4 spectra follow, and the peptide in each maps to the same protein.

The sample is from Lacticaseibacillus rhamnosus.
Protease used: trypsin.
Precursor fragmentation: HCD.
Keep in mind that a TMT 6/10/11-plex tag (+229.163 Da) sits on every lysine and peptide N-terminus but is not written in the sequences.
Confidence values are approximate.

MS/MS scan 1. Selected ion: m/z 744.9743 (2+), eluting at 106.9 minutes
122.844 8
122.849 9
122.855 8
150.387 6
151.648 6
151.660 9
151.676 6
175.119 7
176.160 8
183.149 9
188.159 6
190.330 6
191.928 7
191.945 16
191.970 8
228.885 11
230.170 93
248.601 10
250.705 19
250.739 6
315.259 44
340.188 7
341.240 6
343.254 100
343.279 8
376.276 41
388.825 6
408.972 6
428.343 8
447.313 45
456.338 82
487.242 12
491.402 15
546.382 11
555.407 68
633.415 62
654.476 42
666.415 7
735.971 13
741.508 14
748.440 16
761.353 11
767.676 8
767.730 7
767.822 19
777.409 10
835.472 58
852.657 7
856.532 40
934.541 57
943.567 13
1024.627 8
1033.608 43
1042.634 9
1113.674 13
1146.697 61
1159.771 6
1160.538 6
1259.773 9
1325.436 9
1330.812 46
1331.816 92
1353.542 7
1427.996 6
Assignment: IIVVSDSVAK (confidence 99%)
Peaks accounted for:
122.844 8 ?
122.849 9 ?
122.855 8 ?
150.387 6 ?
151.648 6 ?
151.660 9 ?
151.676 6 ?
175.119 7 ?
176.160 8 ?
183.149 9 ?
188.159 6 ?
190.330 6 ?
191.928 7 ?
191.945 16 ?
191.970 8 ?
228.885 11 ?
230.170 93 cleaved tag
248.601 10 ?
250.705 19 ?
250.739 6 ?
315.259 44 a1
340.188 7 ?
341.240 6 ?
343.254 100 b1
343.279 8 ?
376.276 41 y1
388.825 6 ?
408.972 6 ?
428.343 8 a2
447.313 45 y2
456.338 82 b2
487.242 12 ?
491.402 15 ?
546.382 11 y3
555.407 68 b3
633.415 62 y4
654.476 42 b4
666.415 7 ?
735.971 13 prec-H2O^2
741.508 14 b5
748.440 16 y5
761.353 11 ?
767.676 8 ?
767.730 7 ?
767.822 19 ?
777.409 10 ?
835.472 58 y6
852.657 7 ?
856.532 40 b6
934.541 57 y7
943.567 13 b7
1024.627 8 b8-H2O
1033.608 43 y8
1042.634 9 b8
1113.674 13 b9
1146.697 61 y9
1159.771 6 ?
1160.538 6 ?
1259.773 9 ?
1325.436 9 ?
1330.812 46 ?
1331.816 92 ?
1353.542 7 ?
1427.996 6 ?

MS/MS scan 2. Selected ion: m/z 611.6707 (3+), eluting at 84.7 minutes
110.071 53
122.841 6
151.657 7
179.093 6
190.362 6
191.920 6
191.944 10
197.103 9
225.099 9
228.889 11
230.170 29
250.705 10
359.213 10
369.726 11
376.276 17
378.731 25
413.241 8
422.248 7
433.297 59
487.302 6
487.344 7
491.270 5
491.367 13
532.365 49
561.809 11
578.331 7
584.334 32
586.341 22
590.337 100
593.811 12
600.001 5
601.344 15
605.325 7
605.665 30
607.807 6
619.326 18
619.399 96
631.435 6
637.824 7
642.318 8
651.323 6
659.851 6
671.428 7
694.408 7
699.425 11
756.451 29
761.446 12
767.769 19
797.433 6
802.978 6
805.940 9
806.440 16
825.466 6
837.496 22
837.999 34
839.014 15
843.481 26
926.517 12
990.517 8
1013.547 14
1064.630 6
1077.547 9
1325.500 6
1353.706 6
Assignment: ELNIGSM[Oxidation]SHSVGK (confidence 99%)
Peaks accounted for:
110.071 53 immonium H
122.841 6 ?
151.657 7 ?
179.093 6 ?
190.362 6 ?
191.920 6 ?
191.944 10 ?
197.103 9 int. SH-CO
225.099 9 int. SH
228.889 11 ?
230.170 29 cleaved tag
250.705 10 ?
359.213 10 b1
369.726 11 y5-H2O^2
376.276 17 y1
378.731 25 y5^2
413.241 8 y6-H2O^2
422.248 7 y6^2
433.297 59 y2
487.302 6 ?
487.344 7 ?
491.270 5 ?
491.367 13 ?
532.365 49 y3
561.809 11 ?
578.331 7 ?
584.334 32 ?
586.341 22 b3
590.337 100 prec-CH4SO^3
593.811 12 ?
600.001 5 ?
601.344 15 ?
605.325 7 ?
605.665 30 prec-H2O^3
607.807 6 b9^2
619.326 18 ?
619.399 96 y4
631.435 6 ?
637.824 7 ?
642.318 8 b10-H2O^2
651.323 6 b10^2
659.851 6 ?
671.428 7 a4
694.408 7 ?
699.425 11 b4
756.451 29 b5
761.446 12 ?
767.769 19 ?
797.433 6 ?
802.978 6 ?
805.940 9 ?
806.440 16 ?
825.466 6 b6-H2O
837.496 22 ?
837.999 34 ?
839.014 15 ?
843.481 26 b6
926.517 12 b7-CH4SO
990.517 8 b7
1013.547 14 b8-CH4SO
1064.630 6 ?
1077.547 9 b8
1325.500 6 ?
1353.706 6 ?

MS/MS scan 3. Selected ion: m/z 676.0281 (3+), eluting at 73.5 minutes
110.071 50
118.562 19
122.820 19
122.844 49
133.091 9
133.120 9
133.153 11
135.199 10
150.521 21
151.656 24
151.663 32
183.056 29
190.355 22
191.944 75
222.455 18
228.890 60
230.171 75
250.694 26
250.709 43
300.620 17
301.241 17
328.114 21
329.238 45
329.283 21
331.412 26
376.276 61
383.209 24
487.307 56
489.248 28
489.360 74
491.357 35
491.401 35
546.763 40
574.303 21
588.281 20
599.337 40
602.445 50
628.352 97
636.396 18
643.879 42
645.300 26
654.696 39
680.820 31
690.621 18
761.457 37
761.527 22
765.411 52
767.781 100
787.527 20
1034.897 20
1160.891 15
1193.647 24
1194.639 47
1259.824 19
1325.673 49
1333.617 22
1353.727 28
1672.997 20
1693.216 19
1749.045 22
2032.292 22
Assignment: VPSDHPDDM[Oxidation]NAILK (confidence 99%)
Peaks accounted for:
110.071 50 immonium H
118.562 19 ?
122.820 19 ?
122.844 49 ?
133.091 9 ?
133.120 9 ?
133.153 11 ?
135.199 10 ?
150.521 21 ?
151.656 24 ?
151.663 32 ?
183.056 29 ?
190.355 22 ?
191.944 75 ?
222.455 18 ?
228.890 60 ?
230.171 75 cleaved tag
250.694 26 ?
250.709 43 ?
300.620 17 ?
301.241 17 a1
328.114 21 int. PDD
329.238 45 b1
329.283 21 ?
331.412 26 ?
376.276 61 y1
383.209 24 b5^2
487.307 56 ?
489.248 28 b7^2
489.360 74 y2
491.357 35 ?
491.401 35 ?
546.763 40 b8^2
574.303 21 y8-NH3^2
588.281 20 ?
599.337 40 ?
602.445 50 y3
628.352 97 b4
636.396 18 ?
643.879 42 ?
645.300 26 ?
654.696 39 prec-CH4SO^3
680.820 31 ?
690.621 18 ?
761.457 37 ?
761.527 22 ?
765.411 52 b5
767.781 100 ?
787.527 20 y5
1034.897 20 ?
1160.891 15 ?
1193.647 24 ?
1194.639 47 ?
1259.824 19 ?
1325.673 49 ?
1333.617 22 ?
1353.727 28 ?
1672.997 20 ?
1693.216 19 ?
1749.045 22 ?
2032.292 22 ?

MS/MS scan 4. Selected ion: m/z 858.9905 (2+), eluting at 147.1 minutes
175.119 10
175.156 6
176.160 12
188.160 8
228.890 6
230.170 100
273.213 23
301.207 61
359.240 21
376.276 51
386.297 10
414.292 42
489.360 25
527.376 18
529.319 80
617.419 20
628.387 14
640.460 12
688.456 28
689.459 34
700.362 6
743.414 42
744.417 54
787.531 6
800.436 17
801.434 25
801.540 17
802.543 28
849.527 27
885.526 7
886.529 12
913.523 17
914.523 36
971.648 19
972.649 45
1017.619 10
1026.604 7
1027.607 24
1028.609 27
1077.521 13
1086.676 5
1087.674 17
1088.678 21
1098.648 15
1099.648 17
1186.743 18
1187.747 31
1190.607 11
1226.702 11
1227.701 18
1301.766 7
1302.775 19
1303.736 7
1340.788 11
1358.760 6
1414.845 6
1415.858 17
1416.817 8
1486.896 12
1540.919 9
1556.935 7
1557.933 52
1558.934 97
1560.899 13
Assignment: ALLLFETPEDALR (confidence 99%)
Peaks accounted for:
175.119 10 y1
175.156 6 ?
176.160 12 ?
188.160 8 ?
228.890 6 ?
230.170 100 cleaved tag
273.213 23 a1
301.207 61 b1
359.240 21 y3
376.276 51 ?
386.297 10 a2
414.292 42 b2
489.360 25 ?
527.376 18 b3
529.319 80 ?
617.419 20 ?
628.387 14 ?
640.460 12 b4
688.456 28 ?
689.459 34 ?
700.362 6 y6
743.414 42 ?
744.417 54 ?
787.531 6 b5
800.436 17 ?
801.434 25 ?
801.540 17 ?
802.543 28 ?
849.527 27 ?
885.526 7 ?
886.529 12 ?
913.523 17 ?
914.523 36 ?
971.648 19 ?
972.649 45 ?
1017.619 10 b7
1026.604 7 ?
1027.607 24 ?
1028.609 27 ?
1077.521 13 y9
1086.676 5 ?
1087.674 17 ?
1088.678 21 ?
1098.648 15 ?
1099.648 17 ?
1186.743 18 ?
1187.747 31 ?
1190.607 11 y10
1226.702 11 ?
1227.701 18 ?
1301.766 7 ?
1302.775 19 ?
1303.736 7 ?
1340.788 11 ?
1358.760 6 ?
1414.845 6 ?
1415.858 17 ?
1416.817 8 ?
1486.896 12 ?
1540.919 9 ?
1556.935 7 ?
1557.933 52 ?
1558.934 97 ?
1560.899 13 ?

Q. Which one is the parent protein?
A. PTS system mannose-specific EIIAB component (manX, A0A0D6U8M1).

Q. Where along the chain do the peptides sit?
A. IIVVSDSVAK (186-195), ALLLFETPEDALR (236-248), ELNIGSMSHSVGK (258-270), VPSDHPDDMNAILK (302-315).

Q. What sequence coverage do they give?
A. The peptides cover 50 of the 325 residues, i.e. 15%.